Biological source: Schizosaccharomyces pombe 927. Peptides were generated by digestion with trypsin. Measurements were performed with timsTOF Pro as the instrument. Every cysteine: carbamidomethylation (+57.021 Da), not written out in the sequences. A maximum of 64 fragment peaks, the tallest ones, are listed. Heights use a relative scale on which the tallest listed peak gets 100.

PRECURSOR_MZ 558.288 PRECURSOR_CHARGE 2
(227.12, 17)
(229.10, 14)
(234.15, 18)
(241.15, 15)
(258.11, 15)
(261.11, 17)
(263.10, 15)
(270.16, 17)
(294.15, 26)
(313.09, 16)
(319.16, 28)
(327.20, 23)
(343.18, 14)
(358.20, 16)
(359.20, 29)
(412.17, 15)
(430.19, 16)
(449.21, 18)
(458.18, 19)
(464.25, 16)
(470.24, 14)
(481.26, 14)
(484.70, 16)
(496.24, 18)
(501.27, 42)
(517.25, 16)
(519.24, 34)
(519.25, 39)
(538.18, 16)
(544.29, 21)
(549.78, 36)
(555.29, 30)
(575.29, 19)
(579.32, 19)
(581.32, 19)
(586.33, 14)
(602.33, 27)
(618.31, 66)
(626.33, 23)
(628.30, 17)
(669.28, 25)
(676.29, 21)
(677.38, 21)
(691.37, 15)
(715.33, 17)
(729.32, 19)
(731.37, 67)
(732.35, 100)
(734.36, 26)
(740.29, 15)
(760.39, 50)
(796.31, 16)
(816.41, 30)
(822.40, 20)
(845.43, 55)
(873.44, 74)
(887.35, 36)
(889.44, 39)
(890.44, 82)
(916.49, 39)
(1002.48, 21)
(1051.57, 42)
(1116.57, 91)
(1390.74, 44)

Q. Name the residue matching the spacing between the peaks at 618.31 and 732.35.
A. Difference 114.04, in line with asparagine (N) (residue mass 114.04).

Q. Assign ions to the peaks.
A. {"258.11": "int(AEG)", "319.16": "y3", "327.20": "int(INV)", "430.19": "y4-H2O", "519.24": "y5", "549.78": "prec-NH3++", "579.32": "b6-H2O", "618.31": "y6", "715.33": "y7-NH3", "732.35": "y7", "845.43": "y8", "916.49": "y9"}

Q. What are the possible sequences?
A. QAAINVAEGDK 0.99

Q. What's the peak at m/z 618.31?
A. The peak at m/z 618.31 comes from y6, that is, the last 6 residues (VAEGDK), charge 1+.